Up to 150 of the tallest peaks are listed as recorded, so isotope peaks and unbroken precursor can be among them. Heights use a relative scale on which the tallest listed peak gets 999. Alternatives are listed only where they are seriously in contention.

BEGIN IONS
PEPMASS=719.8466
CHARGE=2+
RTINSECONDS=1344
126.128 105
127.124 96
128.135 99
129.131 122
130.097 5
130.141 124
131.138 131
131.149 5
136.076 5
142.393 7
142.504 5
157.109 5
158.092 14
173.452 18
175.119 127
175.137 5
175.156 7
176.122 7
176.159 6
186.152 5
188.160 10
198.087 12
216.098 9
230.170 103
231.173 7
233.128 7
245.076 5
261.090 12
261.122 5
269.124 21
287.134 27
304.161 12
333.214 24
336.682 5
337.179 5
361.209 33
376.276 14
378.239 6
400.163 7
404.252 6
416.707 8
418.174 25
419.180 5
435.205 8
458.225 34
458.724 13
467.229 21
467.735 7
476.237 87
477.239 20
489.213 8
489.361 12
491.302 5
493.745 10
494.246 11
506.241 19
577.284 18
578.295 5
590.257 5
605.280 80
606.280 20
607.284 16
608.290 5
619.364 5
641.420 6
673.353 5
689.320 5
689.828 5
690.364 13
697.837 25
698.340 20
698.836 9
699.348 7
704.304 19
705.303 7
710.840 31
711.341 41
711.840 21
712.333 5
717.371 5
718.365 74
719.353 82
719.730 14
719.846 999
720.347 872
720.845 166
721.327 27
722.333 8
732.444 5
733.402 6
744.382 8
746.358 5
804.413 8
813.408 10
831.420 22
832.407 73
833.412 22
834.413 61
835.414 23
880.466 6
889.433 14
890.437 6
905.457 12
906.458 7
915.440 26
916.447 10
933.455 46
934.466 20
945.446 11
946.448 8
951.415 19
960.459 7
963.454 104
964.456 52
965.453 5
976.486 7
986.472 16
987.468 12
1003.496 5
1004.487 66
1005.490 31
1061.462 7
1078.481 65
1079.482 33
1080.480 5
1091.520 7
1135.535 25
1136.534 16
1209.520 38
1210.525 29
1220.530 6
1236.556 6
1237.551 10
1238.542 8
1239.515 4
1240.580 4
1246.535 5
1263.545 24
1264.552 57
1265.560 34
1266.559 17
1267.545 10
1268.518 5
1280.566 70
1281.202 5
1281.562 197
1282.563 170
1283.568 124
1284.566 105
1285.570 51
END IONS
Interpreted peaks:
  126.128 reporter
  127.124 reporter
  128.135 reporter
  129.131 reporter
  130.141 reporter
  131.138 reporter
  131.149 reporter
  157.109 y1-H2O
  158.092 y1-NH3
  175.119 y1
  176.122 y1 iso1
  198.087 int NT-H2O
  216.098 int NT
  230.170 cleaved tag
  231.173 cleaved tag iso1
  245.076 int DE
  261.090 int ME
  287.134 y2-NH3
  304.161 y2
  333.214 a1
  361.209 b1
  418.174 y3-NH3
  419.180 y3-NH3 iso1
  435.205 y3
  458.225 b2-H2O
  476.237 b2
  477.239 b2 iso1
  489.213 y4-NH3
  506.241 y4
  577.284 a3
  590.257 y5-NH3
  605.280 b3
  606.280 b3 iso1
  607.284 b3 iso2
  608.290 b3 iso3
  704.304 y6-NH3
  705.303 y6-NH3 iso1
  710.840 precursor-H2O++
  711.341 precursor-H2O++ iso1
  711.840 precursor-H2O++ iso2
  719.846 precursor++
  720.347 precursor++ iso1
  720.845 precursor++ iso2
  804.413 a5
  832.407 b5
  833.412 b5 iso1
  834.413 y7
  835.414 y7 iso1
  905.457 a6
  906.458 a6 iso1
  915.440 b6-H2O
  916.447 b6-H2O iso1
  933.455 b6
  934.466 b6 iso1
  945.446 y8-H2O
  946.448 y8-H2O iso1
  963.454 y8
  964.456 y8 iso1
  965.453 y8 iso2
  986.472 b7-H2O
  987.468 b7-H2O iso1
  1004.487 b7
  1005.490 b7 iso1
  1061.462 y9-NH3
  1078.481 y9
  1079.482 y9 iso1
  1080.480 y9 iso2
  1135.535 b8
  1136.534 b8 iso1
Match: [+229.1629]-MDEINTAMER (99%)
PTMs: a TMT 6/10/11-plex tag on the N-terminus
Precursor error: -0.6 ppm
Backbone bonds with an ion: 8 of 9
Neutral mass: 1437.679 Da
Residues the ladder does not order: I4-N5

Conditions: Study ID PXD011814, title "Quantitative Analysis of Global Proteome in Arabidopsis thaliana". The sample material stems from Arabidopsis thaliana. Liquid nitrogen grinding, urea lysis, TCA precipitation, trypsin digestion, TMT 6-plex labelling, high pH RP-HPLC into 18 fractions, nanoLC-MS/MS on Q Exactive with EASY-nLC 1000. Experimental condition: material: seedling. Enzymatic digestion was performed using trypsin. Peptides were fragmented with HCD and the spectra were recorded on Q Exactive.